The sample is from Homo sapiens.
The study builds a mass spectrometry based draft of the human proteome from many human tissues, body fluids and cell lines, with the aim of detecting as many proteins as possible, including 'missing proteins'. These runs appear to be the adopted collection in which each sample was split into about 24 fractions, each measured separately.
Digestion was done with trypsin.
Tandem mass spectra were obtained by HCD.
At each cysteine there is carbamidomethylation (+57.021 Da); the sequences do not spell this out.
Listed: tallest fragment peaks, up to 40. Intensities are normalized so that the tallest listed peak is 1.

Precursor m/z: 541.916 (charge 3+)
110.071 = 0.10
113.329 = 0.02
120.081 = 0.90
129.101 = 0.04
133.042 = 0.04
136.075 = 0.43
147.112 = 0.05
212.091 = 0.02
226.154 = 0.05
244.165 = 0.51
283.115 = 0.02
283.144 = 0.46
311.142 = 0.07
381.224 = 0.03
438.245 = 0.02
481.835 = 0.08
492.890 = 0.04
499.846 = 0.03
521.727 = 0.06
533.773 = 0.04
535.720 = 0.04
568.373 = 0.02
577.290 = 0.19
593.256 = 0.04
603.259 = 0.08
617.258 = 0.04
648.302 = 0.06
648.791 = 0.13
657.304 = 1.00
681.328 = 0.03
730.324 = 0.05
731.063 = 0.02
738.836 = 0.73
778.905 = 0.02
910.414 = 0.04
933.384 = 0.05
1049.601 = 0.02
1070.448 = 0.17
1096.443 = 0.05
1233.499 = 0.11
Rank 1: FYCSRTQNEGHPK
Assignment confidence: 0.99
Modified residues: only the fixed ones | Share of listed intensity explained: 83% | Backbone bonds with an ion: 9 of 12 | Taxon: Homo sapiens | Observed mass: 1622.726 Da | Residues whose order the peaks leave open: R5-Q7, N8-E9
Peak assignments: 110.07 Imm-H, 120.08 Imm-F, 129.10 y1-H2O, 133.04 Imm-C(cam), 136.08 Imm-Y, 147.11 y1, 226.15 y2-H2O, 244.17 y2, 283.14 a2, 311.14 b2, 381.22 y3, 438.25 y4, 492.89 y12³⁺, 533.77 y9²⁺, 577.29 y10²⁺, 648.30 y11-H2O²⁺, 648.79 y11-NH3²⁺, 657.30 y11²⁺, 681.33 y6, 738.84 y12²⁺